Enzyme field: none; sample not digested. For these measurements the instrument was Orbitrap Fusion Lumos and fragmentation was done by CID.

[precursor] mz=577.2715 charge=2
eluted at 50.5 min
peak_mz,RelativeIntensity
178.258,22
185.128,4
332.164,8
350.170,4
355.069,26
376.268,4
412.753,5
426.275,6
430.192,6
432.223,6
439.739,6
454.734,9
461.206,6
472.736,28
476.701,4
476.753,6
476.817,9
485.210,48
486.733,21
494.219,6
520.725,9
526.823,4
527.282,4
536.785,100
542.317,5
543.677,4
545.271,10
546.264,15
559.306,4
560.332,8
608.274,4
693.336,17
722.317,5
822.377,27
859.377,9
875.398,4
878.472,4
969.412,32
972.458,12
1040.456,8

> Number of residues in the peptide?
It contains 9 residues.

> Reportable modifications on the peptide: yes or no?
Yes, as follows: oxidation on M3.

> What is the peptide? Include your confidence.
IAM(ox)EFNHLY
Posterior probability: 0.99

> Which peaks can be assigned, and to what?
485.210 [y7^2], 969.412 [y7], 822.377 [y6], 486.733 [b8^2], 693.336 [y5], 546.264 [y4], 972.458 [b8], 545.271 [p-CH4SO^2], 859.377 [b7], 520.725 [y8^2], 1040.456 [y8], 332.164 [b3], 432.223 [y3], 430.192 [b7^2], 461.206 [b4], 722.317 [b6], 608.274 [b5], 185.128 [b2], 476.701 [y7-NH3^2]

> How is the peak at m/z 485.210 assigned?
m/z: 485.210 | Ion: y7^2 | Description: the last 7 residues (MEFNHLY), charge 2+

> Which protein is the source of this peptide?
Prostaglandin G/H synthase 1 (PTGS1, P23219), residues 376 to 384.

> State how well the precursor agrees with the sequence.
Calculation gives m/z 577.2710, hence an error of +0.9 ppm.

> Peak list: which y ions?
y3, y4, y5, y6, y7 and y8.